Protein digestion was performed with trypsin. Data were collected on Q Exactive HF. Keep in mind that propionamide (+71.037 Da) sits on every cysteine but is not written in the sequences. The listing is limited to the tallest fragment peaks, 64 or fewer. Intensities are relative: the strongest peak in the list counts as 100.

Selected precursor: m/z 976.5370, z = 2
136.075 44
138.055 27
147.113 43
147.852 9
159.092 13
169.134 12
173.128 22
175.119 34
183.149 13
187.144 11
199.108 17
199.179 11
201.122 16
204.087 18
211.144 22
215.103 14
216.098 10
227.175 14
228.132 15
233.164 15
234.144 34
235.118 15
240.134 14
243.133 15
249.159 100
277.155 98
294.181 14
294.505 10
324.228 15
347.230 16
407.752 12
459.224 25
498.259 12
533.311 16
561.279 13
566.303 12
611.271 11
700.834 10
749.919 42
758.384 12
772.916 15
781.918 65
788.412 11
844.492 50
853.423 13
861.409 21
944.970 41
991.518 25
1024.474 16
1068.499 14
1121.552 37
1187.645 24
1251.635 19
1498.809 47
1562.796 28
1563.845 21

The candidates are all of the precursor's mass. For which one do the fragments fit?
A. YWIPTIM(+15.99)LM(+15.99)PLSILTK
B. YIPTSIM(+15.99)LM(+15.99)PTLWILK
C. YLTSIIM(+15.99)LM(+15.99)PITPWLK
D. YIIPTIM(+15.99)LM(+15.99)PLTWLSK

The answer is D, YIIPTIM(+15.99)LM(+15.99)PLTWLSK.

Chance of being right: 0.99
Peak assignments: 136.075 (imm. Y); 147.113 (y1); 159.092 (imm. W); 173.128 (LS-CO internal); 183.149 (IP-CO internal); 199.108 (PT internal); 199.179 (II-CO internal); 201.122 (LS internal); 211.144 (IP internal); 227.175 (II internal); 234.144 (y2); 249.159 (a2); 277.155 (b2); 324.228 (IIP internal); 347.230 (y3); 459.224 (PTIM(+15.99) internal); 533.311 (y4); 749.919 (y13-CH4SO^2+); 772.916 (y13-H2O^2+); 781.918 (y13^2+); 844.492 (y7); 991.518 (y8); 1187.645 (y10-CH4SO); 1251.635 (y10)